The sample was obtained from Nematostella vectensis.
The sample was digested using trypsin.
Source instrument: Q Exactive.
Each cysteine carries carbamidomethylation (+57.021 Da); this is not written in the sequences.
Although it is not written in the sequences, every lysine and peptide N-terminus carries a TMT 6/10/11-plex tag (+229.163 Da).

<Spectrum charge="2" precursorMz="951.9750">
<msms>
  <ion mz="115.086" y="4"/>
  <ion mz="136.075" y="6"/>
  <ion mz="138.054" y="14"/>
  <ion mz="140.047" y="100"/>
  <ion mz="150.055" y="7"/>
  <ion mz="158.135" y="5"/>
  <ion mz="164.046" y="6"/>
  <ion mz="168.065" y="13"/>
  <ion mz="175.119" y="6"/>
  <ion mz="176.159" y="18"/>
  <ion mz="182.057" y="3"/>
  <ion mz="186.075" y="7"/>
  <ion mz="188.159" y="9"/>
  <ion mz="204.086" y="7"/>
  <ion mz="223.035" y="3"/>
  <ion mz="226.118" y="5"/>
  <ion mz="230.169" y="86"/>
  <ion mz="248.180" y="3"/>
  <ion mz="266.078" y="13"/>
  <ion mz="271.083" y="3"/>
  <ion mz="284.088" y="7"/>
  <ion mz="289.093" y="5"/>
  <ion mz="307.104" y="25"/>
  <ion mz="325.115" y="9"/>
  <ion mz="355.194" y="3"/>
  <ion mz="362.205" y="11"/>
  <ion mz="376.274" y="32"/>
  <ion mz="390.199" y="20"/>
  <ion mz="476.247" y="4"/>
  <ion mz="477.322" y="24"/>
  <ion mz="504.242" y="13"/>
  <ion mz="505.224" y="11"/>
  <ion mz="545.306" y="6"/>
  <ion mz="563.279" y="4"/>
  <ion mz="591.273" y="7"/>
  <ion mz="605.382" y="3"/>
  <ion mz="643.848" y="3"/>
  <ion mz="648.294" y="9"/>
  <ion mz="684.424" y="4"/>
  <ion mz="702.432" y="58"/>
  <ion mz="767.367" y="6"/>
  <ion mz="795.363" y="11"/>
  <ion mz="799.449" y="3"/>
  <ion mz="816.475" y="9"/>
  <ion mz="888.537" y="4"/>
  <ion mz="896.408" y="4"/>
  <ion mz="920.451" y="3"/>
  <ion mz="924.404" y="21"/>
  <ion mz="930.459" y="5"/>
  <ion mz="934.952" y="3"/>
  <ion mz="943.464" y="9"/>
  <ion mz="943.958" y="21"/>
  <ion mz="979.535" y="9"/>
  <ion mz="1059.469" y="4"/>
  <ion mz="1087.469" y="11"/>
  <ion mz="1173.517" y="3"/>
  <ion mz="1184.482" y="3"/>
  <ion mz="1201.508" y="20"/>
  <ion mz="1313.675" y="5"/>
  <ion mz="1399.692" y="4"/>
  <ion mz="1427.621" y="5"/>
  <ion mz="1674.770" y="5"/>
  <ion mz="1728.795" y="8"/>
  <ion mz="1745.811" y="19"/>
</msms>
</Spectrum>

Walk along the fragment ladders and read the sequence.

Precursor at m/z 951.9750 and 2+, hence neutral mass 1901.935 Da.

y series, C-terminal residue first, counted from water plus a proton (19.018):
y1 376.274: +357.256 = K(+229.16)
y2 477.322: +101.048 = T
y3 605.382: +128.060 = Q
y4 702.432: +97.050 = P
y5 816.475: +114.043 = N
y6 979.535: +163.060 = Y
y? 1399.692: +420.157 = residues left unassigned
The whole peptide (MH+) lies 503.25 above the last y ion, matching a gap (could be C(+57.02) + N, after taking off the terminal +229.16, in either order)

For the b series, read from the N-terminus and start from a proton (1.007):
b1 390.199: +389.192 = C(+57.02) with the terminal +229.16
b2 504.242: +114.043 = N
b3 591.273: +87.031 = S
b4 648.294: +57.021 = G
b5 795.363: +147.069 = F
b6 924.404: +129.041 = E
b7 1087.469: +163.065 = Y
b8 1201.508: +114.039 = N

With a calculated mass of 1901.935 Da, CNSGFEYNPQTK is the matched peptide.

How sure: firm, 99%
Ions assigned: 136.08 [immonium Y], 230.17 [intact tag], 362.21 [a1], 376.27 [y1], 390.20 [b1], 476.25 [a2], 477.32 [y2], 504.24 [b2], 563.28 [a3], 591.27 [b3], 605.38 [y3], 648.29 [b4], 684.42 [y4-18], 702.43 [y4], 767.37 [a5], 795.36 [b5], 799.45 [y5-17], 816.48 [y5], 896.41 [a6], 924.40 [b6], 943.46 [p-17^2+], 943.96 [p-17^2+ iso1], 979.54 [y6], 1059.47 [a7], 1087.47 [b7], 1173.52 [a8], 1184.48 [b8-17], 1201.51 [b8], 1399.69 [y10]